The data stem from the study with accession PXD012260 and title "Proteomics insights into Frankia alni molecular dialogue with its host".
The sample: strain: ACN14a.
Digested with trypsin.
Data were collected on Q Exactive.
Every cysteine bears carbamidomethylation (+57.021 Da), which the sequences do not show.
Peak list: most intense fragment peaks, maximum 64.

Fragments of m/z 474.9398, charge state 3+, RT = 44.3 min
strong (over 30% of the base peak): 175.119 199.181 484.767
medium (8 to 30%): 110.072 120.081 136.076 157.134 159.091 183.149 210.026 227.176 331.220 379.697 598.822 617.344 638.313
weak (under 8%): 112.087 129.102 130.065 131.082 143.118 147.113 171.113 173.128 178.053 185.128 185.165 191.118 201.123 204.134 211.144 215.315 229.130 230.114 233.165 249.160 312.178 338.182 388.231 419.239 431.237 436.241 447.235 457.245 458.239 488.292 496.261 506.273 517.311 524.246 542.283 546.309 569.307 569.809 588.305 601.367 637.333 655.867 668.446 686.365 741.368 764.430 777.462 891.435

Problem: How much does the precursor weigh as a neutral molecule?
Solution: Result 1421.798 Da; calc: (m/z − 1.00728) × 3.

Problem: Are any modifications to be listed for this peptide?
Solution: No, nothing to report.

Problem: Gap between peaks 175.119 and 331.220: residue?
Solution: A gap of 156.101 fits arginine (R), residue mass 156.101.

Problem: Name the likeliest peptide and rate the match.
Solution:
1. LLLDPLGPTGDRR, probability 99%

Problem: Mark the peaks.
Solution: 484.767 y9(2+) | 199.181 a2 | 175.119 y1 | 227.176 b2 | 331.220 y2 | 598.822 y11(2+) | 183.149 int PL-CO | 379.697 y7(2+) | 143.118 int LG-CO | 171.113 int LG | 542.283 y10(2+) | 741.368 y7-NH3 | 436.241 y8(2+) | 211.144 int PL | 112.087 R-NH3 immonium

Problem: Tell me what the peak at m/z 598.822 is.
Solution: The ion y11(2+) accounts for m/z 598.822: the last 11 residues (LDPLGPTGDRR), charge 2+.

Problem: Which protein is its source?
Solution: Kinase (FRAAL3674, Q0RJJ5), residues 100 to 112.